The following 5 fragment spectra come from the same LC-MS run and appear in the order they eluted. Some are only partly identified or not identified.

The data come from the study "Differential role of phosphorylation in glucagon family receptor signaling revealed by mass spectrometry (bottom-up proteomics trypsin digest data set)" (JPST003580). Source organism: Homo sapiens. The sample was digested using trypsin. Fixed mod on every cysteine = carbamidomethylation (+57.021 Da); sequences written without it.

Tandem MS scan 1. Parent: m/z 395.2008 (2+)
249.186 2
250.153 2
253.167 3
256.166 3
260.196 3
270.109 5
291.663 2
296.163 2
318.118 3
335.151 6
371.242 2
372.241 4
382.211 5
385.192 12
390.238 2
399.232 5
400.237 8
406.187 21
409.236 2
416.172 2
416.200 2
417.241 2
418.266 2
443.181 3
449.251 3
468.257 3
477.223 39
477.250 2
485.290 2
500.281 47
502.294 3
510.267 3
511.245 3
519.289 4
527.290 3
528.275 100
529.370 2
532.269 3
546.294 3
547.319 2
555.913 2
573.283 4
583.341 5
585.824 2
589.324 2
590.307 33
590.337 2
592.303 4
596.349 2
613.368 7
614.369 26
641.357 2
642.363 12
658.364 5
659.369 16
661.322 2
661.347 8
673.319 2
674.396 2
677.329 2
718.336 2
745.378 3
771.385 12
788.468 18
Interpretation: not identified
Observed mass: 788.387 Da

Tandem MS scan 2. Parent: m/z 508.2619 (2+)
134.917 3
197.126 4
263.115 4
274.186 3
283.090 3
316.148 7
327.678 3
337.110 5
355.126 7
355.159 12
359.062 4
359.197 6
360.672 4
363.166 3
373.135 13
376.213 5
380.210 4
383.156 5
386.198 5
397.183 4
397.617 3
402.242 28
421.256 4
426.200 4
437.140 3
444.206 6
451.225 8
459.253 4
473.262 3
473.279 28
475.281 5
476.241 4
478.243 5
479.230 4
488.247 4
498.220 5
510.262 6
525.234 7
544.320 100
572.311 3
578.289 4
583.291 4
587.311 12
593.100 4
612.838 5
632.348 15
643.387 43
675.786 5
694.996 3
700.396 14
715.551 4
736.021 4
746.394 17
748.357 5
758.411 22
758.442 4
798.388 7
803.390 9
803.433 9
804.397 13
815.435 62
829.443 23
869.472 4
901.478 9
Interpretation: AEGDVAALNR
Probability correct: 0.99
Formula: C41H70N14O16; Error: -0.2 ppm; Observed mass: 1014.509 Da
Annotation:
* 544.320 = y5
* 815.435 = y8
* 643.387 = y6
* 402.242 = y3
* 473.279 = y4
* 758.411 = y7
* 373.135 = b4
* 525.234 = b6-H2O
* 355.126 = b4-H2O

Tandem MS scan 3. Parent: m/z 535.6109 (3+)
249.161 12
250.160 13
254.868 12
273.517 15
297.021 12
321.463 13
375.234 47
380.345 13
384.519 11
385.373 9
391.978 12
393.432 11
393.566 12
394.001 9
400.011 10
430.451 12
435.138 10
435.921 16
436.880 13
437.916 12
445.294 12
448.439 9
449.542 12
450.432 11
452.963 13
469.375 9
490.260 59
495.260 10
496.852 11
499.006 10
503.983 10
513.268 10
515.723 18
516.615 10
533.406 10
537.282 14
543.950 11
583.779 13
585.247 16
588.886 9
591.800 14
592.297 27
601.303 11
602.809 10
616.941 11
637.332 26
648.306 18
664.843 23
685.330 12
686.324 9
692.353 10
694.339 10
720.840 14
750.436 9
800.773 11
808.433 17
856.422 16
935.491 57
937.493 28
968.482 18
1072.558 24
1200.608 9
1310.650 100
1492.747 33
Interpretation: LYQQHGAGLFDVTR
Probability correct: 0.99
Formula: C72H109N21O21; Error: +0.1 ppm; Observed mass: 1603.811 Da
Annotation:
* 1310.650 = y12-H2O
* 490.260 = y4
* 935.491 = y9
* 375.234 = y3
* 592.297 = y11-NH3^2
* 637.332 = y5
* 1072.558 = y10
* 664.843 = y12^2
* 968.482 = b9
* 591.800 = y11-H2O^2
* 249.161 = a2
* 1200.608 = y11

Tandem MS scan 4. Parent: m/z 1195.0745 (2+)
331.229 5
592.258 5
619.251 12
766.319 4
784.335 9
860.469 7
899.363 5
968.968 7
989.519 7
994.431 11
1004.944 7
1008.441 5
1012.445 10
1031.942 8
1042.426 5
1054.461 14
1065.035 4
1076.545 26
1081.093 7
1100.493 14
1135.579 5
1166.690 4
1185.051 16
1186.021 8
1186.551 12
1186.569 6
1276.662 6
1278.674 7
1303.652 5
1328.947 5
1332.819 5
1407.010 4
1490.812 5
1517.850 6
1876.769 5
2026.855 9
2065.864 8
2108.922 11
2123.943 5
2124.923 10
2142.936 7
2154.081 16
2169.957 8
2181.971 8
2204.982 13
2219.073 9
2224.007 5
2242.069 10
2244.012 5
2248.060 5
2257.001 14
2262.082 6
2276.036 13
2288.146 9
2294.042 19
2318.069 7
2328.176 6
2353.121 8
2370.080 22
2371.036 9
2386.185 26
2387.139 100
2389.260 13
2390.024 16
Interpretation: SFESWFDITSLSETAEDIIAK
Probability correct: 0.90
Formula: C108H161N23O38; Error: -1.2 ppm; Observed mass: 2388.134 Da
Annotation:
* 1076.545 = y10
* 619.251 = b5-H2O
* 994.431 = b8-H2O
* 1012.445 = b8
* 784.335 = b6
* 989.519 = y9
* 860.469 = y8
* 1276.662 = y12
* 1186.569 = p-NH3^2
* 899.363 = b7
* 331.229 = y3
* 1490.812 = y14
* 766.319 = b6-H2O

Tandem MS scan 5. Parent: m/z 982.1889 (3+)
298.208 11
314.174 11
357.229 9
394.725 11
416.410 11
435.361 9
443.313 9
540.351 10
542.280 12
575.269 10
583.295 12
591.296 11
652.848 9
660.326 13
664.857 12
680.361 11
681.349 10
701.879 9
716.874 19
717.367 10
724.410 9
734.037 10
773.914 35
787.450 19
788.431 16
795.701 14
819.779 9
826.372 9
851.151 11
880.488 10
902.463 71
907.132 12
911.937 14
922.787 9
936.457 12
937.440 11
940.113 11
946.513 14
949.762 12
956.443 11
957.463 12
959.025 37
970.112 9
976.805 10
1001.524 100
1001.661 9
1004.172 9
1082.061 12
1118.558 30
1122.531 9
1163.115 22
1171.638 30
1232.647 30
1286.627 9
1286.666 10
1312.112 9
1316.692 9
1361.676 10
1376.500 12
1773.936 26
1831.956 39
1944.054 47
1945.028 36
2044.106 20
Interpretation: KFESQDTVALLEAILDGIVDPVDSTLR
Probability correct: 0.90
Formula: C130H214N32O45; Error: +0.3 ppm; Observed mass: 2943.545 Da
Annotation:
* 1001.524 = y9
* 902.463 = y8
* 1944.054 = b18
* 1171.638 = y11
* 1232.647 = b11
* 1773.936 = b16
* 1163.115 = y22^2
* 716.874 = b13^2
* 314.174 = int(LEA)
* 1361.676 = b12
* 681.349 = b12^2
* 1286.666 = y12